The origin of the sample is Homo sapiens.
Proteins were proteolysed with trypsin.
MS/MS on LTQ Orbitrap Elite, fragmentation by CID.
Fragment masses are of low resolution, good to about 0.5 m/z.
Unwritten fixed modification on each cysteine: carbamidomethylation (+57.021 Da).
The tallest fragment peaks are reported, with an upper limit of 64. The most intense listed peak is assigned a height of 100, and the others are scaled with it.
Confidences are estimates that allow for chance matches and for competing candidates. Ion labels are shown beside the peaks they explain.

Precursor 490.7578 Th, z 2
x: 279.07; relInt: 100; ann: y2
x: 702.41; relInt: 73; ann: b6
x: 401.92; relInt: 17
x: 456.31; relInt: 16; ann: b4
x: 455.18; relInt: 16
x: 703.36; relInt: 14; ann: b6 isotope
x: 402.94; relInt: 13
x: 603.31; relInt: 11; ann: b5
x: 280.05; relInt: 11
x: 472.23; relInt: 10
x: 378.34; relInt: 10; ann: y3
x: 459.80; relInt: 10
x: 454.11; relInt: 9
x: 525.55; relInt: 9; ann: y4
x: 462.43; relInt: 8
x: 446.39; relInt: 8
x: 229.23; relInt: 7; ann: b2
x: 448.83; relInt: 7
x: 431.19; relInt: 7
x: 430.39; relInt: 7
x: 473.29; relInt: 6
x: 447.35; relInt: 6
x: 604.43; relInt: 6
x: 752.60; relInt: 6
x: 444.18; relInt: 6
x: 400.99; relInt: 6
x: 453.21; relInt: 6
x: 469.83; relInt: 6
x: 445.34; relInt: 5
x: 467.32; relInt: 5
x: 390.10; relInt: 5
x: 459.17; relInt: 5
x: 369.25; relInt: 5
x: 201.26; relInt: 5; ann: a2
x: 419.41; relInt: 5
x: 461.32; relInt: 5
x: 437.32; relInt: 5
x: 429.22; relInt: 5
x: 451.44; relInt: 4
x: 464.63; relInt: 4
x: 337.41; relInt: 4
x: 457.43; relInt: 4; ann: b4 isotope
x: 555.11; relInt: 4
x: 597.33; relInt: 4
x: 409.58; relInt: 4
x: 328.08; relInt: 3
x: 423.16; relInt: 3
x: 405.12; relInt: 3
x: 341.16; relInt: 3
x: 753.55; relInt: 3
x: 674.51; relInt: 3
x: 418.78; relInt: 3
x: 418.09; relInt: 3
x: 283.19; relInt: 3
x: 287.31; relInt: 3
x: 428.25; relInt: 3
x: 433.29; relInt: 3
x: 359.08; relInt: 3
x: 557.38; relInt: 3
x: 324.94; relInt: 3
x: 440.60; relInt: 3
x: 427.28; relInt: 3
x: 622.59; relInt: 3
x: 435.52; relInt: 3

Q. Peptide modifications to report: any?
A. Nope.

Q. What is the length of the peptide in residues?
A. It has 8 residues.

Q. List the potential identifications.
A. DIVQFVPY, probability 0.95